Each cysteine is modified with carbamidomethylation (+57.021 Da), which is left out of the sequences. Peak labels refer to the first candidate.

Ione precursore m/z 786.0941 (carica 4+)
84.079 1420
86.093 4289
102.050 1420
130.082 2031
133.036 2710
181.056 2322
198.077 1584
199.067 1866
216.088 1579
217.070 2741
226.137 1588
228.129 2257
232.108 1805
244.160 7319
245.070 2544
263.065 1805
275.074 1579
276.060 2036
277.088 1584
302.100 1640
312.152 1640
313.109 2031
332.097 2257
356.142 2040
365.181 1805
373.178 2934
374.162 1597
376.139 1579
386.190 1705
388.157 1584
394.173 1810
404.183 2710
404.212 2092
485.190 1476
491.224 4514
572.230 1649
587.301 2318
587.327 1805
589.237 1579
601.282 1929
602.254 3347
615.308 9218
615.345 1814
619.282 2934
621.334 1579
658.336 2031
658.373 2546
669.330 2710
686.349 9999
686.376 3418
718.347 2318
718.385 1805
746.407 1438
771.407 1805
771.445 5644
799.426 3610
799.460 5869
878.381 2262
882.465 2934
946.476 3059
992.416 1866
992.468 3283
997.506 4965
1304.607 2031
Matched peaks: y2 = 244.160, y4 = 491.224, y5 = 619.282, y6 = 718.347, y7 = 878.381, y8 = 992.416, b3 = 373.178, b5 = 615.308, b6 = 686.349, b7 = 799.426, b8 = 946.476, y5-H2O = 601.282, y5-NH3 = 602.254, b2-H2O = 199.067, b6-NH3 = 669.330, b8-CH4SO = 882.465, int(CGN) = 332.097, Imm-K-NH3 = 84.079
Sequences that fit:
1. SERLEALM[Oxidation]DEGGLADCGNSQNCVQSCPK | fairly high, 90%
Mods: oxidation on M8
Calculated monoisotopic mass: 3140.3267 Da
Precursor mass error: +6.5 ppm
Intensity explained: 39%
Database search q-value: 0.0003
Order not shown by the fragments: S1-R3, L4-E5, D9-Q20, S25-C26, P27-K28

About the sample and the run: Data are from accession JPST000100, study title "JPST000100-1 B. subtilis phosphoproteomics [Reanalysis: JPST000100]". The sample originates from Bacillus subtilis. Sample details: extract: phosphopeptide enrichment. The proteins were cleaved with trypsin. Measurements were performed with TripleTOF 5600 as the instrument.